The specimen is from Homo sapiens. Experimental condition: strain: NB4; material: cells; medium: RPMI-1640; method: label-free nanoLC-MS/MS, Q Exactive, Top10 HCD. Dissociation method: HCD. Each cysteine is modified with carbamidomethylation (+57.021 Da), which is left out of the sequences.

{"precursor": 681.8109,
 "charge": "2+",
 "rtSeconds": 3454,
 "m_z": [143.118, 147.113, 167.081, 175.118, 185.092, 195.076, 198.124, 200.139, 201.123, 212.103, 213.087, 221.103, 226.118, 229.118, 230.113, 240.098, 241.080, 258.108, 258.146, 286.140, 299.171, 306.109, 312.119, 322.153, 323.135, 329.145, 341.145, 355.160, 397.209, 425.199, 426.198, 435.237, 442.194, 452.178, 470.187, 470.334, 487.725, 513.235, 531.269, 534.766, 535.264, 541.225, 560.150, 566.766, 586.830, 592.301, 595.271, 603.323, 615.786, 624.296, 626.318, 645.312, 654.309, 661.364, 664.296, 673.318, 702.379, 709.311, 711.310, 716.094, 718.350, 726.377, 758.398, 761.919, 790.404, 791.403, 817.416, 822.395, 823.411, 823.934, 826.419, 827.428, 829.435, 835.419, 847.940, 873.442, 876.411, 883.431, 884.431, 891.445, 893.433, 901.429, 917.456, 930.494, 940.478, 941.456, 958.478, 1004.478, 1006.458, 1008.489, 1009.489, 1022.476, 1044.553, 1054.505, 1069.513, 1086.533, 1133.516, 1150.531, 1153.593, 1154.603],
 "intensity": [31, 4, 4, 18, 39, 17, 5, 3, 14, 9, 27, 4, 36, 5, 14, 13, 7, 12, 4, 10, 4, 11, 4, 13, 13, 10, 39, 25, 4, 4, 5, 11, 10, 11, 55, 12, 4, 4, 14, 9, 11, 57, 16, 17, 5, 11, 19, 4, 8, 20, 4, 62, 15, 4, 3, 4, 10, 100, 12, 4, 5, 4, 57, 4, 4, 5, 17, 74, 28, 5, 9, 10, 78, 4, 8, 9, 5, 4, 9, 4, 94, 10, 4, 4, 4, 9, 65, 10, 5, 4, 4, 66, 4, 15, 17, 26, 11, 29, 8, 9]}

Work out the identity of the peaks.
175.118 → y1
185.092 → a2
195.076 → b2-H2O
198.124 → int(PQ-CO)
213.087 → b2
226.118 → int(PQ)
230.113 → int(QE-CO)
240.098 → int(QE-H2O)
258.108 → int(QE)
299.171 → int(AIN)
322.153 → y2
323.135 → b3-H2O
329.145 → int(QEA)
341.145 → b3
355.160 → y5++
426.198 → int(PQEA)
435.237 → y3
442.194 → a4
452.178 → b4-H2O
470.187 → b4
531.269 → y4-CH4SO
541.225 → b5
566.766 → y9-H2O++
592.301 → y10-CH4SO++
595.271 → y4
615.786 → y10-NH3++
624.296 → y10++
626.318 → a6
645.312 → y5-CH4SO
654.309 → b6
709.311 → y5
758.398 → y6-CH4SO
822.395 → y6
829.435 → y7-CH4SO
876.411 → y7-NH3
893.433 → y7
958.478 → y8-CH4SO
1022.476 → y8
1086.533 → y9-CH4SO
1133.516 → y9-NH3
1150.531 → y9

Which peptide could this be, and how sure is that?
DPQEAINCLM(+15.99)R
How sure: 0.99

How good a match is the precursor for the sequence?
The computed m/z is 681.8107; the error is therefore +0.3 ppm.

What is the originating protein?
Alpha-soluble NSF attachment protein (NAPA, P54920), residues 96 to 106.

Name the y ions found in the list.
y1, y2, y3, y4, y5, y6, y7, y8, y9 and y10.

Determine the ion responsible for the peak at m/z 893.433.
At m/z 893.433 the ion is y7, which denotes the last 7 residues (AINCLMR), charge 1+.